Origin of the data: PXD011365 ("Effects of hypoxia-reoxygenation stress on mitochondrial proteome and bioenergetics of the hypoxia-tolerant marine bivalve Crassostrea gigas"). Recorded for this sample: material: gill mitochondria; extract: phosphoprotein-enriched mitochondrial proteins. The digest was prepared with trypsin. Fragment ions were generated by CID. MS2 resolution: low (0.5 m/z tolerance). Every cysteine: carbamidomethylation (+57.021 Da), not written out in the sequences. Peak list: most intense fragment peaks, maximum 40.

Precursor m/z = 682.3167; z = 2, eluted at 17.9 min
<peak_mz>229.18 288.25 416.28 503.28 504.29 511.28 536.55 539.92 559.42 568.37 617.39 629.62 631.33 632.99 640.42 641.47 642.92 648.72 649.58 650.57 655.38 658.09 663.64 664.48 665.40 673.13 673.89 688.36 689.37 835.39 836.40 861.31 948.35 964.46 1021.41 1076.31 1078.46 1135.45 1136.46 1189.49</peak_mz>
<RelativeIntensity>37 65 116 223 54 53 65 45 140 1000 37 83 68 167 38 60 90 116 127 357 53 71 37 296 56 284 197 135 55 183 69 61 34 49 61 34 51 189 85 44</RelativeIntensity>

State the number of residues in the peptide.
14 residues long.

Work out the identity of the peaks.
b2+ = 229.18, y2+ = 288.25, y4+ = 416.28, y5+ = 503.28, y5+ isotope = 504.29, y11++ = 539.92, y12-H2O++ = 559.42, y12++ = 568.37, y6+ = 631.33, y13++ = 632.99, b7-H2O+ = 658.09, prec-H2O++ = 673.13, y7+ = 688.36, y7+ isotope = 689.37, y8+ = 835.39, y8+ isotope = 836.40, b9+ = 861.31, b10+ = 948.35, y9+ = 964.46, y10+ = 1021.41, b12+ = 1076.31, y11+ = 1078.46, y12+ = 1135.45, y12+ isotope = 1136.46, b13+ = 1189.49

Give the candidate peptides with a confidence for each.
VEGGGEM[Oxidation]GQSGAIR
How sure: 0.99

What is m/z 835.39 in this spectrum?
Peak m/z 835.39 -> y8+: the last 8 residues (MGQSGAIR), charge 1+.

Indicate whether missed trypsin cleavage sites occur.
No missed sites.